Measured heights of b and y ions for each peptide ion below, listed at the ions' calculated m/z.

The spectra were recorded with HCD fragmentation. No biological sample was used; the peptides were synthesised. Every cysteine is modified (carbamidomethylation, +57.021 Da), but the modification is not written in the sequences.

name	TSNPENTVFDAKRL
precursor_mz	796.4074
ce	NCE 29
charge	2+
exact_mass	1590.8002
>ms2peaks
189.087[6] (b2)
288.203[8] (y2)
303.130[6] (b3)
400.183[2] (b4)
416.298[4] (y3)
424.753[1] (y7(2+))
475.277[1] (y8(2+))
487.335[16] (y4)
529.225[3] (b5)
532.298[4] (y9(2+))
596.820[3] (y10(2+))
602.362[9] (y5)
643.268[2] (b6)
645.346[100] (y11(2+))
702.367[28] (y12(2+))
730.860[3] (b13(2+))
744.316[2] (b7)
745.884[5] (y13(2+))
749.430[30] (y6)
843.384[1] (b8)
848.499[17] (y7)
949.547[15] (y8)
990.453[1] (b9)
1063.589[20] (y9)
1105.480[1] (b10)
1192.632[8] (y10)
1289.685[39] (y11)
1403.728[3] (y12)
$$$$

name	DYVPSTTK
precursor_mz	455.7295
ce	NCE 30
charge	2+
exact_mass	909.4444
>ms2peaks
147.113[10] (y1)
248.160[5] (y2)
267.150[6] (y5(2+))
279.098[57] (b2)
316.684[2] (y6(2+))
349.208[6] (y3)
378.166[3] (b3)
436.240[6] (y4)
533.293[100] (y5)
632.361[32] (y6)
$$$$